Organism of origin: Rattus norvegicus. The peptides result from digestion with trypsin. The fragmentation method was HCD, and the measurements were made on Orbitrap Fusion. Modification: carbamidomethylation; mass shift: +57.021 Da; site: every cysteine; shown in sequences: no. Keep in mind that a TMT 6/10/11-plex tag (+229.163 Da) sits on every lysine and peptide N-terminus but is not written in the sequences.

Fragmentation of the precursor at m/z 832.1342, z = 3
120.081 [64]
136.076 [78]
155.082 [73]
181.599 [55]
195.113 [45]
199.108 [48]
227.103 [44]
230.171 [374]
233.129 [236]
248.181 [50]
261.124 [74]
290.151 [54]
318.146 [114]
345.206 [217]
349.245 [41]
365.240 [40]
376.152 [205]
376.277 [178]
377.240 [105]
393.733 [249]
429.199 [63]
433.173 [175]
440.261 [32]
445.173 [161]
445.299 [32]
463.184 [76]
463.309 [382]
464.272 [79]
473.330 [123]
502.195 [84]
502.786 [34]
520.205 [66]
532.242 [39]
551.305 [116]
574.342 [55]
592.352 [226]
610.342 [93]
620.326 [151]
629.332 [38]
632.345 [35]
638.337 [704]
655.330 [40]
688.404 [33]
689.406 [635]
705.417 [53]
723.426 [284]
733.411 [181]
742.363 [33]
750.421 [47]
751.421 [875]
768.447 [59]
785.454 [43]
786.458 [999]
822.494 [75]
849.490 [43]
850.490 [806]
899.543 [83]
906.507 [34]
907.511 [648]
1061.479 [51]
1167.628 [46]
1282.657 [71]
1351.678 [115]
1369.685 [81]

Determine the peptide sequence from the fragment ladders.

For precursor m/z 832.1342 and charge 3+: neutral mass 2493.381 Da.

Beginning at water plus a proton (19.018), read the y ions from the C-terminus:
y1 376.277: +357.259 = K(+229.16)
y2 463.309: +87.032 = S
y3 592.352: +129.043 = E
y4 689.406: +97.054 = P
y5 786.458: +97.052 = P
y6 899.543: +113.085 = L/I
Step from the final y ion to the whole peptide (MH+): 1594.85 = residues left unassigned

The b ions, taken from the N-terminus, build up from a proton (1.007):
b1 377.240: +376.233 = F with the terminal +229.16
b2 464.272: +87.032 = S
b3 551.305: +87.033 = S
b4 638.337: +87.032 = S
b5 751.421: +113.084 = L/I
b6 850.490: +99.069 = V
b7 907.511: +57.021 = G
b9 1167.628: +260.117 = possibly L/I + M(+15.99), or P + Y
b10 1282.657: +115.029 = D
b11 1369.685: +87.028 = S

Given the precursor mass, the b ion at 1369.685 and the y ion at 899.543 break bonds that are 226.17 apart: maybe L/I + L/I

Putting the steps together: FSSSLVG{260.117}DS{226.17}LPPESK. This is not a full sequence. I and L are not distinguished.

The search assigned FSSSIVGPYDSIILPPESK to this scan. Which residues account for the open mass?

The gap of 260.117 is PY, calculated 260.116.
The gap of 226.17 is II, calculated 226.168.
Total: 2493.377 Da calculated, 2493.381 Da from the precursor.

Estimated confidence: 0.99
Annotated peaks: y_1 = 376.277; y_2 = 463.309; y_3 = 592.352; y_4 = 689.406; y_4++ = 345.206; y_5 = 786.458; y_5++ = 393.733; y_6 = 899.543; b_1 = 377.240; b_2 = 464.272; b_3 = 551.305; b_4 = 638.337; b_5 = 751.421; b_6 = 850.490; b_7 = 907.511; b_9 = 1167.628; b_10 = 1282.657; b_11 = 1369.685; y_2-H2O = 445.299; y_3-H2O = 574.342; y_5-H2O = 768.447; b_4-H2O = 620.326; b_5-H2O = 733.411; b_11-H2O = 1351.678; a_1 = 349.245; a_4 = 610.342; a_5 = 723.426; a_6 = 822.494; internal GP = 155.082; internal PP = 195.113; internal PE-CO = 199.108; internal PE = 227.103; internal PY-CO = 233.129; internal PY = 261.124; internal GPY = 318.146; internal PYD = 376.152; internal GPYD = 433.173; internal PYDS = 463.184; Imm-F = 120.081; Imm-Y = 136.076; intact tag = 230.171